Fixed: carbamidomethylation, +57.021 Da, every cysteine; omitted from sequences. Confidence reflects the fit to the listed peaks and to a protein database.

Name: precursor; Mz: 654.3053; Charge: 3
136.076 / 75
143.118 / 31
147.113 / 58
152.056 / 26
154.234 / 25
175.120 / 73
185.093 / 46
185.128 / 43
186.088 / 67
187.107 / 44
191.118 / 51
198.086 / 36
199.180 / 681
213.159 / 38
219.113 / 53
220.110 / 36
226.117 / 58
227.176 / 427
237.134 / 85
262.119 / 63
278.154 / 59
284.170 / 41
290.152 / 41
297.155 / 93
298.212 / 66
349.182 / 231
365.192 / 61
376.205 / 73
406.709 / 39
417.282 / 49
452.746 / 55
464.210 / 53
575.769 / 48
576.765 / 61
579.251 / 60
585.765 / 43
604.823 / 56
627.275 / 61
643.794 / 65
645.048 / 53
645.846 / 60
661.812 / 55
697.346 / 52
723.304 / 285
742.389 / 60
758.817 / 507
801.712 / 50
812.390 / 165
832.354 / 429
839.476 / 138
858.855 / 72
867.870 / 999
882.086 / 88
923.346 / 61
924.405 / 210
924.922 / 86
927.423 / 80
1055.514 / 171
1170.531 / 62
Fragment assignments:
867.870,y15²⁺
199.180,a2
758.817,y13²⁺
832.354,y14²⁺
227.176,b2
723.304,y12²⁺
349.182,y3
924.405,y16²⁺
1055.514,y9
812.390,y7
927.423,y8
136.076,Imm-Y
175.120,y1
858.855,y15-H2O²⁺
298.212,b3
1170.531,y10
627.275,y5
576.765,y10-H2O²⁺
464.210,y4
219.113,int. AF
191.118,int. AF-CO
585.765,y10²⁺
185.128,int. LA
290.152,int. AFA
Plausible peptides:
1) LLAFACDDKDGKYDSSR 99%
Modified residues: only the fixed ones | Formula: C83H129N23O30S | Theoretical neutral mass: 1959.8996 Da | Explained intensity: 71% | Backbone bonds with an ion: 13 of 16 | From protein: THO complex subunit 3 (THOC3, Q96J01) | Organism: Homo sapiens | Precursor neutral mass: 1959.894 Da

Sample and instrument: The biological material was derived from Homo sapiens. Recorded for this sample: run type: fraction series; strain: Hep3B; material: cells; health: hepatocellular carcinoma; method: Q Exactive, data-dependent LC-MS/MS; fraction: fraction 6. Peptide fragmentation: HCD.